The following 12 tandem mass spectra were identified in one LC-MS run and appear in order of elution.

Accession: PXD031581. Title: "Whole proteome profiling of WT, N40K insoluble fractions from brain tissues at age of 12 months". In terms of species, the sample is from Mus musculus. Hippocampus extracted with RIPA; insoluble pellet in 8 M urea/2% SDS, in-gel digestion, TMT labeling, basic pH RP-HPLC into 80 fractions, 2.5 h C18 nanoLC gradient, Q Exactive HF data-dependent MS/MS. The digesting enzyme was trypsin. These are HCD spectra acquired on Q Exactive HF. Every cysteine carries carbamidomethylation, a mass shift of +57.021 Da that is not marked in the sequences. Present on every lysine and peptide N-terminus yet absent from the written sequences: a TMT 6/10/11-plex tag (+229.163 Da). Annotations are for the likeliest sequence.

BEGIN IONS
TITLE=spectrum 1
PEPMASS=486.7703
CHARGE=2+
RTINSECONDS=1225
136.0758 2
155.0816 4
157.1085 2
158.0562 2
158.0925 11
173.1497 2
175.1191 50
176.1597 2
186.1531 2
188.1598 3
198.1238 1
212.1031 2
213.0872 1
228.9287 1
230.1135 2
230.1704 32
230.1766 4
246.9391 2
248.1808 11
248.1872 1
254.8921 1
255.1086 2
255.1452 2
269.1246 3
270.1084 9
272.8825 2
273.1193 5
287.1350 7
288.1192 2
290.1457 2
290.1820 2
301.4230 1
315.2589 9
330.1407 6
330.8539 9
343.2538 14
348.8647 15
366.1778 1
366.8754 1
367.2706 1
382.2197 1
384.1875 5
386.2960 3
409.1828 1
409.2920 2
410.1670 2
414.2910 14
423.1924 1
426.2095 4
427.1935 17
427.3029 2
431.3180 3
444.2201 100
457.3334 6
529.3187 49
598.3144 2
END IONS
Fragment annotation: y1+ (175.1191), y2+ (290.1457), y4+ (444.2201), b1+ (343.2538), b2+ (414.2910), b3+ (529.3187), y1-H2O+ (157.1085), y1-NH3+ (158.0925), y2-NH3+ (273.1193), y3-NH3+ (330.1407), y4-H2O+ (426.2095), y4-NH3+ (427.1935), a1+ (315.2589), a2+ (386.2960), int(PG) (155.0816), int(DP) (213.0872), int(DPG) (270.1084), whole tag (230.1704)
Leading candidate: LADPGDR (secure, 98%)
Cleavages seen: 5 of 6
Protein match: Phospholipid scramblase 3 (Plscr3, Q9JIZ9)
Location: 142-148

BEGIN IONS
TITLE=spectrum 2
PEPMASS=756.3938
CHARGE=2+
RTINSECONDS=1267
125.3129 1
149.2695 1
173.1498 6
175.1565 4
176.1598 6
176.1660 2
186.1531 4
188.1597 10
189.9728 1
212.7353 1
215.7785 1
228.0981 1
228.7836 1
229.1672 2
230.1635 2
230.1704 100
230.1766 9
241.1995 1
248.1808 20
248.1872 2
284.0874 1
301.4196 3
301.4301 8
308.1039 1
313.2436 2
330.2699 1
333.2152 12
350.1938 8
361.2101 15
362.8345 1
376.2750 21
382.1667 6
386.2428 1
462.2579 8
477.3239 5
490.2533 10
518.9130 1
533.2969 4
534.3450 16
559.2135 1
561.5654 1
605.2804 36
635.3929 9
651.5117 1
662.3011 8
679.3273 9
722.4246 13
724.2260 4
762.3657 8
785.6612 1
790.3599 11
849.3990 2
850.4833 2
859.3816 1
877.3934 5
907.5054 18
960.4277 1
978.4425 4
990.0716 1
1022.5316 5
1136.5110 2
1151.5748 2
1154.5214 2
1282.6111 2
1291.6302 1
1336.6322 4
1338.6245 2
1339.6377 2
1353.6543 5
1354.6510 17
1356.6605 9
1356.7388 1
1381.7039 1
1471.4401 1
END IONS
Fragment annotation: y1+ (376.2750), y6+ (907.5054), y7+ (1022.5316), y8+ (1151.5748), b1+ (361.2101), b2+ (490.2533), b3+ (605.2804), b8+ (1136.5110), a1+ (333.2152), a2+ (462.2579), whole tag (230.1704)
Leading candidate: MEDSPTM(ox)VK (probable, 90%)
Cleavages seen: 4 of 8
Protein match: Urea transporter 1 (Slc14a1, Q8VHL0)
Location: 1-9

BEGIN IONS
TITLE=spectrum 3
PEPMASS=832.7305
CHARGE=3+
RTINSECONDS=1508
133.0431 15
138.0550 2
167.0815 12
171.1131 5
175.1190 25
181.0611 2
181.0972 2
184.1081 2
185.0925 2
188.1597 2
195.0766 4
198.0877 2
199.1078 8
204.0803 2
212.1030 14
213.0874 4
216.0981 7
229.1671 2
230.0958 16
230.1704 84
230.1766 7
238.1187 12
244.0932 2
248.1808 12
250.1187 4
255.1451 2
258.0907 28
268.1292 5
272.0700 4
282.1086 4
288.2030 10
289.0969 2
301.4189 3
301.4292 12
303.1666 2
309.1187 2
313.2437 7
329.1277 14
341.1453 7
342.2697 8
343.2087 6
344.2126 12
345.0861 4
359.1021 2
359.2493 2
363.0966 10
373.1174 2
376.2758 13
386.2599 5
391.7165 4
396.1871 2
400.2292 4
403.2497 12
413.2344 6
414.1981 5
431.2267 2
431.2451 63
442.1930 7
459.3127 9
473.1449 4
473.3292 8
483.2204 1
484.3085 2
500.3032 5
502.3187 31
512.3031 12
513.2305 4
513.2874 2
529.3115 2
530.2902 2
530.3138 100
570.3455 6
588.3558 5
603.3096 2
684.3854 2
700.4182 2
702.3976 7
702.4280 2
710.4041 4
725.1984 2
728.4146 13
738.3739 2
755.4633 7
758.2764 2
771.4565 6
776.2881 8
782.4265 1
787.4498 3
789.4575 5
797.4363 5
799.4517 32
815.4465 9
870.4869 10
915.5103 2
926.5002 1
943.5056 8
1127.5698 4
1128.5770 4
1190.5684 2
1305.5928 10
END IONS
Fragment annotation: y1+ (376.2758), b1+ (344.2126), b2+ (431.2451), b3+ (530.3138), b5+ (728.4146), b6+ (815.4465), b7+ (943.5056), b9+ (1190.5684), b10+ (1305.5928), y1-NH3+ (359.2493), y2-CH4SO+ (459.3127), y3-CH4SO+ (588.3558), y4-CH4SO+ (702.3976), y5-CH4SO+ (799.4517), y6-CH4SO+ (870.4869), y8-CH4SO+ (1127.5698), b2-H2O+ (413.2344), b3-H2O+ (512.3031), b3-NH3+ (513.2874), b5-H2O+ (710.4041), b6-H2O+ (797.4363), a2+ (403.2497), a3+ (502.3187), a5+ (700.4182), a6+ (787.4498), a7+ (915.5103), int(PCA) (329.1277), int(PNE) (341.1453), int(CSD-H2O) (345.0861), int(CSD) (363.0966), int(DPC) (373.1174), int(PTSQ) (414.1981), imm(C(cam)) (133.0431), whole tag (230.1704), y8-CH4SO+ iso1 (1128.5770)
Leading candidate: NSVPTSQCSDPCAPNEM(ox)K (probable, 90%)
Cleavages seen: 9 of 17
Protein match: Metabotropic glutamate receptor 3 (Grm3, Q9QYS2)
Location: 502-519

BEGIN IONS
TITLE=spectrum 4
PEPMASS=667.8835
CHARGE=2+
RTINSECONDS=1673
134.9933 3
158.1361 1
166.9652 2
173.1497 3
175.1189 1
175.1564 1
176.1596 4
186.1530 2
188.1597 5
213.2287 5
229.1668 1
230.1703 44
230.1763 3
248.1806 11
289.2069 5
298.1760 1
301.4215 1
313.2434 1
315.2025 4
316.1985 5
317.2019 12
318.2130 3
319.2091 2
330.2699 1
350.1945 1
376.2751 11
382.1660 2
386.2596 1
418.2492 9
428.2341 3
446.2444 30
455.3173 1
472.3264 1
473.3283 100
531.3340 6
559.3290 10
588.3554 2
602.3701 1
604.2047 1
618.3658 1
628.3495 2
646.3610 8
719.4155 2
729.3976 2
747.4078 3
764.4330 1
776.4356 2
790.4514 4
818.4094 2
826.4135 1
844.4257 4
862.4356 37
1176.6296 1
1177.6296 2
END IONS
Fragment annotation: y1+ (376.2751), y2+ (473.3283), y3+ (588.3554), y5+ (776.4356), b1+ (317.2019), b2+ (446.2444), b3+ (559.3290), b4+ (646.3610), b5+ (747.4078), b6+ (862.4356), y2-H2O+ (455.3173), b2-H2O+ (428.2341), b4-H2O+ (628.3495), b5-H2O+ (729.3976), b6-H2O+ (844.4257), a1+ (289.2069), a2+ (418.2492), a3+ (531.3340), a4+ (618.3658), a5+ (719.4155), whole tag (230.1703)
Leading candidate: SEISTDPK (secure, 99%)
Cleavages seen: 7 of 7
Protein match: Serine/arginine repetitive matrix protein 2 (Srrm2, Q8BTI8)
Location: 1084-1091

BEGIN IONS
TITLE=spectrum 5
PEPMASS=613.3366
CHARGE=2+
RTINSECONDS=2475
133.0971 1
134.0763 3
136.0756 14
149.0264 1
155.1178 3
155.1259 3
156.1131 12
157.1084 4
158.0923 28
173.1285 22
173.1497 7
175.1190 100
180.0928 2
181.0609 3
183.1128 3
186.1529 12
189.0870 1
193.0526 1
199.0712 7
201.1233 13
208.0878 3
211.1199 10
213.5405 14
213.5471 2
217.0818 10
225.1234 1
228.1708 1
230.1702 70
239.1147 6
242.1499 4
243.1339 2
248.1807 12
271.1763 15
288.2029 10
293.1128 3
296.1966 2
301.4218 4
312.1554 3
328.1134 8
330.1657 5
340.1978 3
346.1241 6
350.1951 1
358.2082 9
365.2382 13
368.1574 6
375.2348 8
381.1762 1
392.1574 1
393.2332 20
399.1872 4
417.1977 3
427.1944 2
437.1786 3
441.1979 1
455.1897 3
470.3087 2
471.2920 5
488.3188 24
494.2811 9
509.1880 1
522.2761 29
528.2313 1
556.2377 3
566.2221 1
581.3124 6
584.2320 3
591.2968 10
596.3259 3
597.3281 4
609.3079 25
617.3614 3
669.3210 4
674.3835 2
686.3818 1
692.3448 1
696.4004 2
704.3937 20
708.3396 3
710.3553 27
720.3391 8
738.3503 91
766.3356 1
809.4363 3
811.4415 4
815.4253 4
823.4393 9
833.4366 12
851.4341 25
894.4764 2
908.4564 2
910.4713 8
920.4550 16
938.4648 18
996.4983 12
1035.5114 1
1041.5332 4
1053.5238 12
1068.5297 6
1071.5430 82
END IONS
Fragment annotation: y1+ (175.1190), y2+ (288.2029), y3+ (375.2348), y4+ (488.3188), y5+ (617.3614), y6+ (704.3937), y7+ (833.4366), b1+ (393.2332), b2+ (522.2761), b3+ (609.3079), b4+ (738.3503), b5+ (851.4341), b6+ (938.4648), y1-H2O+ (157.1084), y1-NH3+ (158.0923), y2-NH3+ (271.1763), y3-NH3+ (358.2082), y4-H2O+ (470.3087), y4-NH3+ (471.2920), y6-H2O+ (686.3818), y7-H2O+ (815.4253), b3-H2O+ (591.2968), b4-H2O+ (720.3391), b6-H2O+ (920.4550), a1+ (365.2382), a2+ (494.2811), a3+ (581.3124), a4+ (710.3553), a5+ (823.4393), a6+ (910.4713), int(LS-CO) (173.1285), int(LS-H2O) (183.1128), int(ES-CO) (189.0870), int(ES-H2O) (199.0712), int(LS) (201.1233), int(ES) (217.0818), int(EL-H2O) (225.1234), int(EL) (243.1339), int(SEL-H2O) (312.1554), int(ESE-H2O) (328.1134), int(SEL) (330.1657), int(ESE) (346.1241), int(SELS) (417.1977), imm(Y) (136.0756), whole tag (230.1702)
Leading candidate: YESELSLR (secure, 99%)
Cleavages seen: 7 of 7

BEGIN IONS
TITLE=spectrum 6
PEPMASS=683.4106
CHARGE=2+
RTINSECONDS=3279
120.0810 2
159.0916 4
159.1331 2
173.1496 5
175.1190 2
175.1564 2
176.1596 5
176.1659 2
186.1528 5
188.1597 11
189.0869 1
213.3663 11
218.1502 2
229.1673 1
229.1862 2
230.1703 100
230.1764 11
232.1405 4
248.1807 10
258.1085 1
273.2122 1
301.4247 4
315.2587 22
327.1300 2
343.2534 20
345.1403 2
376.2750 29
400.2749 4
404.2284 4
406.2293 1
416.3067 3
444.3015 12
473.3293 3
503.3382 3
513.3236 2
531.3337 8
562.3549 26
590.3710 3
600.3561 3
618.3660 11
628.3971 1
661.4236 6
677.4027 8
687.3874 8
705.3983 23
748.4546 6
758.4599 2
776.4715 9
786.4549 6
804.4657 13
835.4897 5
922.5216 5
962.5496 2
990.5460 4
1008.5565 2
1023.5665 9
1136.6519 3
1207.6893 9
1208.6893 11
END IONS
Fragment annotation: y1+ (376.2750), y2+ (562.3549), y3+ (661.4236), y4+ (748.4546), y5+ (835.4897), y6+ (922.5216), y7+ (1023.5665), b1+ (343.2534), b2+ (444.3015), b3+ (531.3337), b4+ (618.3660), b5+ (705.3983), b6+ (804.4657), b7+ (990.5460), b3-H2O+ (513.3236), b4-H2O+ (600.3561), b5-H2O+ (687.3874), b6-H2O+ (786.4549), a1+ (315.2587), a2+ (416.3067), a3+ (503.3382), a4+ (590.3710), a5+ (677.4027), a6+ (776.4715), a7+ (962.5496), int(TS) (189.0869), imm(W) (159.0916), whole tag (230.1703)
Leading candidate: LTSSSVWK (secure, 99%)
Cleavages seen: 7 of 7
Protein match: Transcription factor HIVEP2 (Hivep2, Q3UHF7)
Location: 1702-1709

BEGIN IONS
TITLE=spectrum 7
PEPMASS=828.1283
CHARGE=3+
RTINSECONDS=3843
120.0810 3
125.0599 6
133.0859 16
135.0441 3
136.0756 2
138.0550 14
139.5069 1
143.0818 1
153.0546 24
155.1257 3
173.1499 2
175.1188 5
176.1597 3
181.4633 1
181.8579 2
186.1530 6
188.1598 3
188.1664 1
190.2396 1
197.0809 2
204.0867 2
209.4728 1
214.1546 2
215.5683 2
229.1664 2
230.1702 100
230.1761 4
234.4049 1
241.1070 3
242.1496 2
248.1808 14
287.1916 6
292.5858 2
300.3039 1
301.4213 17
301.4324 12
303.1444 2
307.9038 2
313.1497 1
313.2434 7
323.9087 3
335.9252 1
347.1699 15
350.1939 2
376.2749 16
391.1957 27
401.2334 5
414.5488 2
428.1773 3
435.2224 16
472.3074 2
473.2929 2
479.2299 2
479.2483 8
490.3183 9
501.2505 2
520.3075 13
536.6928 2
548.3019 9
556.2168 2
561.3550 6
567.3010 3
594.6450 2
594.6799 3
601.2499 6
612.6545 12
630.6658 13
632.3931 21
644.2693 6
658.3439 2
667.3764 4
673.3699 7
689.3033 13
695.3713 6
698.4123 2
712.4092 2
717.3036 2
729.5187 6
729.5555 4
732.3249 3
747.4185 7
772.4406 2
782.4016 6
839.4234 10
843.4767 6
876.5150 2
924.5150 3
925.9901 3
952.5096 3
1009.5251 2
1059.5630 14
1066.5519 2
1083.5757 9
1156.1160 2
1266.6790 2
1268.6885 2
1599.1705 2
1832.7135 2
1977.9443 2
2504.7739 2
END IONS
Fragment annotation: y1+ (376.2749), y2+ (490.3183), y3+ (561.3550), y4+ (632.3931), y5+ (747.4185), y8+ (1059.5630), b1+ (287.1916), b3+ (401.2334), b4+ (548.3019), b5+ (695.3713), b6+ (782.4016), b7+ (839.4234), b8+ (952.5096), b9+ (1009.5251), b10+ (1066.5519), b11++ (712.4092), b15++ (925.9901), y2-H2O+ (472.3074), y2-NH3+ (473.2929), a4+ (520.3075), a5+ (667.3764), a8+ (924.5150), int(PSQ) (313.1497), int(PSQD) (428.1773), imm(F) (120.0810), whole tag (230.1702)
Leading candidate: GGGFFSGLGGKPSQDAANK (secure, 99%)
Cleavages seen: 15 of 18
Protein match: Nuclear pore complex protein Nup214 (Nup214, Q80U93)
Location: 1877-1895

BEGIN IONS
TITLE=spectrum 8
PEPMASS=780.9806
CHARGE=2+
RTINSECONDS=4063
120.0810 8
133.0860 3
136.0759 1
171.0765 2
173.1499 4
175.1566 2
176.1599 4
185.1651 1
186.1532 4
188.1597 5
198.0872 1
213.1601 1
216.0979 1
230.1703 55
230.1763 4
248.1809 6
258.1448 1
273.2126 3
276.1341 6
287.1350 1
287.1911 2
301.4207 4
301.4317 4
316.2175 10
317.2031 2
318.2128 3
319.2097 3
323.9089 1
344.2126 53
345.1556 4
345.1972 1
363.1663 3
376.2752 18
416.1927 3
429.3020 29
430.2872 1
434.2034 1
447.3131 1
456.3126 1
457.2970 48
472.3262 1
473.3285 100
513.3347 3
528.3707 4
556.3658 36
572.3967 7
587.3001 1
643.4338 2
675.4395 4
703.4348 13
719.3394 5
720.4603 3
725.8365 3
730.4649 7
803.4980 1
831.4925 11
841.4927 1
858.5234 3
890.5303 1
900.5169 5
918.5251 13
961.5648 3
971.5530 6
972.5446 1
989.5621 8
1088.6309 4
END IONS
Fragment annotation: y1+ (376.2752), y2+ (473.3285), y3+ (572.3967), y4+ (643.4338), y5+ (730.4649), y6+ (858.5234), b1+ (344.2126), b2+ (457.2970), b3+ (556.3658), b4+ (703.4348), b5+ (831.4925), b6+ (918.5251), b7+ (989.5621), b8+ (1088.6309), y6-NH3+ (841.4927), b6-H2O+ (900.5169), b7-H2O+ (971.5530), a1+ (316.2175), a2+ (429.3020), a3+ (528.3707), a4+ (675.4395), a5+ (803.4980), a6+ (890.5303), a7+ (961.5648), int(IV-CO) (185.1651), int(QS-H2O) (198.0872), int(IV) (213.1601), int(QS) (216.0979), int(SAV) (258.1448), int(FQ) (276.1341), int(QSA) (287.1350), int(FQS-H2O) (345.1556), int(FQS) (363.1663), int(FQSA) (434.2034), imm(F) (120.0810), whole tag (230.1703)
Leading candidate: NIVFQSAVPK (secure, 99%)
Cleavages seen: 9 of 9
Protein match: ADP-ribosylation factor-binding protein GGA1 (Gga1, Q8R0H9)
Location: 553-562

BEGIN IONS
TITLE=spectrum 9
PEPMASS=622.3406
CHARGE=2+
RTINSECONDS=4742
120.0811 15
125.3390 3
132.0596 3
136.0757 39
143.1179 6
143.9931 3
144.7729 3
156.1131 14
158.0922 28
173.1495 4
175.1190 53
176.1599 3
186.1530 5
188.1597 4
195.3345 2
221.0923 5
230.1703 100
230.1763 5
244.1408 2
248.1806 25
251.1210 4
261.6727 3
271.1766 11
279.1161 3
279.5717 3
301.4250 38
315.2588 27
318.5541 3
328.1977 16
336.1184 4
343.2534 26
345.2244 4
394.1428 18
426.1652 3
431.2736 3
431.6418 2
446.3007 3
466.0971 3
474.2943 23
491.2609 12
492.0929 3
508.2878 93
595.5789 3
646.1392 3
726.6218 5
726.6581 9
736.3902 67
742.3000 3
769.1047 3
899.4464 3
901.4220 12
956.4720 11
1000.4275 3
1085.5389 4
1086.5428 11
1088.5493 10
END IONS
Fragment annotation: y1+ (175.1190), y3+ (345.2244), y4+ (508.2878), y7+ (901.4220), b1+ (343.2534), b2+ (474.2943), b4+ (736.3902), b5+ (899.4464), b6+ (956.4720), y1-NH3+ (158.0922), y2-NH3+ (271.1766), y3-NH3+ (328.1977), y4-NH3+ (491.2609), a1+ (315.2588), a2+ (446.3007), int(YG) (221.0923), int(MF-CO) (251.1210), int(MF) (279.1161), int(DYG) (336.1184), int(MFD) (394.1428), int(FDY) (426.1652), imm(F) (120.0811), imm(Y) (136.0757), whole tag (230.1703)
Leading candidate: IMFDYGLR (secure, 99%)
Cleavages seen: 6 of 7
Protein match: Rab GTPase-activating protein 1 (Rabgap1, A2AWA9)
Location: 669-676

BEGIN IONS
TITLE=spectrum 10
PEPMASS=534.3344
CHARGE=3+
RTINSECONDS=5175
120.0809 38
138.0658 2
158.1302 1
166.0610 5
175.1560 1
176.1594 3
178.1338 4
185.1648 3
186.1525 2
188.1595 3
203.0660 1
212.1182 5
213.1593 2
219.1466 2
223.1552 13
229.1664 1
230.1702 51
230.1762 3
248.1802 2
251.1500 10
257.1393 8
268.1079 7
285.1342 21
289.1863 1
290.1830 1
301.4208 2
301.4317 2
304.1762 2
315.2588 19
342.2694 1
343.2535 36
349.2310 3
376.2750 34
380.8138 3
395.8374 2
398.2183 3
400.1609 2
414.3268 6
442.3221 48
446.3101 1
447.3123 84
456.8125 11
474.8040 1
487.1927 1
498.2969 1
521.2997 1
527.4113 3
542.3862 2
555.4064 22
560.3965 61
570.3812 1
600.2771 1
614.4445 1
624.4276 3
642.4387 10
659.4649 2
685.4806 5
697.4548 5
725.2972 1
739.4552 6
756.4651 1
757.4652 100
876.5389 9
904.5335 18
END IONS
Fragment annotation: y1+ (376.2750), y2+ (447.3123), y3+ (560.3965), y4+ (697.4548), y4++ (349.2310), b1+ (343.2535), b2+ (442.3221), b3+ (555.4064), b4+ (642.4387), b5+ (757.4652), b6+ (904.5335), b7++ (521.2997), y3-H2O+ (542.3862), b4-H2O+ (624.4276), b5-H2O+ (739.4552), a1+ (315.2588), a2+ (414.3268), a3+ (527.4113), a4+ (614.4445), a6+ (876.5389), int(VI-CO) (185.1648), int(SD) (203.0660), int(VI) (213.1593), int(HL-CO) (223.1552), int(HL) (251.1500), int(FH-CO) (257.1393), int(FH) (285.1342), int(FHL) (398.2183), int(DFH) (400.1609), int(SDFH) (487.1927), imm(F) (120.0809), whole tag (230.1702)
Leading candidate: IVISDFHLAK (secure, 99%)
Cleavages seen: 9 of 9
Protein match: CaM kinase-like vesicle-associated protein (Camkv, Q3UHL1)
Location: 162-171

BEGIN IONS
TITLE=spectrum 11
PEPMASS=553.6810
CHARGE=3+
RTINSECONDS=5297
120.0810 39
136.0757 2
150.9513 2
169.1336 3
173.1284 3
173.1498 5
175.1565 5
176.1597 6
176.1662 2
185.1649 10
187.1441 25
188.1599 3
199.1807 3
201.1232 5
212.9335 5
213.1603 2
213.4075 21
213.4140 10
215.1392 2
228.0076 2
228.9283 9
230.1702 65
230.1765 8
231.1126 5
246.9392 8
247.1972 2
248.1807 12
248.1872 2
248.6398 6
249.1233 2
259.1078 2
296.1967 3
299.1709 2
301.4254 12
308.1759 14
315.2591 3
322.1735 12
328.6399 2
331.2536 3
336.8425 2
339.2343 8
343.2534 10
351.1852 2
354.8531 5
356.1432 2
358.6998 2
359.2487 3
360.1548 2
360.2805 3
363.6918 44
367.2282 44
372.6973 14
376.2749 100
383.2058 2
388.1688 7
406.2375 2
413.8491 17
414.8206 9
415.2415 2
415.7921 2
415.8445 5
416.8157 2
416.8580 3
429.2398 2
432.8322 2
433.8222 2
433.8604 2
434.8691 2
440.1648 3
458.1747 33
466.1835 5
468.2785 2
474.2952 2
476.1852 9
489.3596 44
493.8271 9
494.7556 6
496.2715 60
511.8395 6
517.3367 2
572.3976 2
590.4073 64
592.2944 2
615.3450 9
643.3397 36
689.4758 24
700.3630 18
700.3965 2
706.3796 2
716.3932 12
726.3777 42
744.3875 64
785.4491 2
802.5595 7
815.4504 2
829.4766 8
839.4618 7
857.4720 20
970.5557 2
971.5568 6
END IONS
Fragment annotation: y1+ (376.2749), y2+ (489.3596), y3+ (590.4073), y4+ (689.4758), y5+ (802.5595), b1+ (367.2282), b2+ (496.2715), b2++ (248.6398), b3+ (643.3397), b3++ (322.1735), b4+ (744.3875), b4++ (372.6973), b5+ (857.4720), b5++ (429.2398), b6+ (970.5557), y1-NH3+ (359.2487), y3-H2O+ (572.3976), b4-H2O+ (726.3777), b4-H2O++ (363.6918), b5-H2O+ (839.4618), a1+ (339.2343), a2+ (468.2785), a3+ (615.3450), a4+ (716.3932), a5+ (829.4766), int(VT-CO) (173.1284), int(LV-CO) (185.1649), int(TI-CO) (187.1441), int(VT) (201.1232), int(LV) (213.1603), int(TI) (215.1392), int(FT-H2O) (231.1126), int(FT) (249.1233), imm(F) (120.0810), whole tag (230.1702)
Leading candidate: HEFTILVTLK (secure, 99%)
Cleavages seen: 9 of 9
Protein match: Protein kinase C-binding protein NELL2 (Nell2, Q61220)
Location: 88-97

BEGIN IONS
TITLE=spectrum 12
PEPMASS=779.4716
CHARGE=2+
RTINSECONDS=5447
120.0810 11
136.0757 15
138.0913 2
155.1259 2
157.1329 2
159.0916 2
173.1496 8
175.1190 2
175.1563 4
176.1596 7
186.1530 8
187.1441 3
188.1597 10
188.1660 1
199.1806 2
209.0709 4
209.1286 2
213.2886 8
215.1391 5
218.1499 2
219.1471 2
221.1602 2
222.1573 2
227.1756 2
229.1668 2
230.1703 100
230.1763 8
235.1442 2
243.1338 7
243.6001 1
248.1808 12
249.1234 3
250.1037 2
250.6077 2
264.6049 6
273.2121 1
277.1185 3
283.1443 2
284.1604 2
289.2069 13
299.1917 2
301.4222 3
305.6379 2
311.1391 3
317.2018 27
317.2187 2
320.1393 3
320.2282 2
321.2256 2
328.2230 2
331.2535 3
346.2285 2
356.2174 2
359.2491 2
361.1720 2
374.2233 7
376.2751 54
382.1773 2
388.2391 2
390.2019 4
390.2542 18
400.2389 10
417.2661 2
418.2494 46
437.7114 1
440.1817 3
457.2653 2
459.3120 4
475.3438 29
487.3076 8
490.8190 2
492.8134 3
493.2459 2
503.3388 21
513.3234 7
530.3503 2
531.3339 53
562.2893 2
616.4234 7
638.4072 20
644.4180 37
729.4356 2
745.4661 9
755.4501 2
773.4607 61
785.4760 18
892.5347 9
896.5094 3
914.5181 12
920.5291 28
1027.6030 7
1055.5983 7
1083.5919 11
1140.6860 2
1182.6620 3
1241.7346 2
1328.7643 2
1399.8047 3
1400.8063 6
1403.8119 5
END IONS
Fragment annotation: y1+ (376.2751), y2+ (475.3438), y3+ (638.4072), y4+ (785.4760), y5+ (914.5181), y6+ (1027.6030), y7+ (1140.6860), y8+ (1241.7346), b1+ (317.2018), b2+ (418.2494), b3+ (531.3339), b4+ (644.4180), b5+ (773.4607), b6+ (920.5291), b7+ (1083.5919), b8+ (1182.6620), y1-NH3+ (359.2491), y5-H2O+ (896.5094), b2-H2O+ (400.2389), b3-H2O+ (513.3234), b5-H2O+ (755.4501), a1+ (289.2069), a2+ (390.2542), a3+ (503.3388), a4+ (616.4234), a5+ (745.4661), a6+ (892.5347), a7+ (1055.5983), int(TL-CO) (187.1441), int(LL-CO) (199.1806), int(TL) (215.1391), int(LL) (227.1756), int(LE) (243.1338), int(EF-CO) (249.1234), int(EF) (277.1185), int(FY-CO) (283.1443), int(FY) (311.1391), int(TLL) (328.2230), int(LLE) (356.2174), int(LEF) (390.2019), int(EFY) (440.1817), int(TLLE) (457.2653), imm(F) (120.0810), imm(Y) (136.0757), whole tag (230.1703)
Leading candidate: STLLEFYVK (secure, 99%)
Cleavages seen: 8 of 8
Protein match: Stalled ribosome sensor GCN1 (Gcn1, E9PVA8)
Location: 221-229